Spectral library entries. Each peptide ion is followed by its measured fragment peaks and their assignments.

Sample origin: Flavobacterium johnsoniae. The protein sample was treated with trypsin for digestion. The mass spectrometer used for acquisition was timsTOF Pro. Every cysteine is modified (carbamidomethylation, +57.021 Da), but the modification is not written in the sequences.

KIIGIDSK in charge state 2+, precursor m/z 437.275
198.16	3
215.08	1
224.18	1 <b2-H2O>
227.18	2 <internal-II>
234.15	10 <y2>
258.15	2
273.17	2
284.20	6 <internal-IIG>
300.15	1
303.17	2
318.17	3
327.24	2
331.16	2 <y3-H2O>
337.26	3
349.17	18 <y3>
350.64	1
364.14	2
372.23	2
373.18	6
381.22	2
387.16	3
389.17	2
389.67	4
399.12	1
399.23	7 <internal-IGID>
408.14	2
412.29	1
415.19	1
417.25	2
419.70	3
426.23	2
430.09	2
440.25	1
447.27	2
458.25	2
459.27	1
462.25	3 <y4>
466.22	1
468.24	3
474.20	1
476.19	2
482.30	2
485.27	3
486.26	2
496.42	1
497.39	5
497.68	2
499.32	2
499.47	1
501.26	3 <y5-H2O>
515.28	1
519.28	26 <y5>
525.28	1
525.38	6 <b5>
529.31	2
531.34	2
532.26	2
536.30	2
569.34	2
572.29	2
582.34	4
586.33	1
597.33	2
598.23	5
601.40	4
606.37	2
612.40	2
613.38	19
614.35	3 <y6-H2O>
616.30	2
623.40	3
624.38	1
632.36	100 <y6>
636.34	2
640.40	21 <b6>
642.36	2
650.36	3
659.41	1
662.28	1
675.38	1
689.33	3
699.41	1
700.45	6
703.38	2
739.46	2
742.40	2
745.45	49 <y7>
756.43	1
776.40	2
796.24	3
874.52	17
881.46	3
ID confidence: 99%